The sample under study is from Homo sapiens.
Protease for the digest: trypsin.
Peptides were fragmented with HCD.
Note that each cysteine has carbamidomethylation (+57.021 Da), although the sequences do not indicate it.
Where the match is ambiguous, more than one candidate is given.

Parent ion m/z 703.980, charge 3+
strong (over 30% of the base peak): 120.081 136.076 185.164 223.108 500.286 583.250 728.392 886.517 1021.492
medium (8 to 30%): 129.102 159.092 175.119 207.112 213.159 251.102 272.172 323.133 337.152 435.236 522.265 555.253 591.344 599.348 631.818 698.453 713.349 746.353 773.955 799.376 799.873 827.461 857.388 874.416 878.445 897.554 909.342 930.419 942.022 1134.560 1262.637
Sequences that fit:
1. YSFDGDYGALFQSHSYPR, probability 99%
Share of listed intensity explained: 51%
Cleavages seen: 12 of 17
Order taken from the database: Y1-S2, F3-D4, G5-D6, G8-A9, S13-H14
Annotation:
  120.08 immonium F
  136.08 immonium Y
  175.12 y1
  223.11 a2
  251.10 b2
  272.17 y2
  435.24 y3
  522.27 y4
  631.82 y11(2+)
  713.35 y12(2+)
  746.35 y6
  799.38 y14(2+)
  799.87 y14(2+)+i
  857.39 y7-NH3
  874.42 y7
  930.42 y16(2+)
  1021.49 y8
  1134.56 y9
  1262.64 y11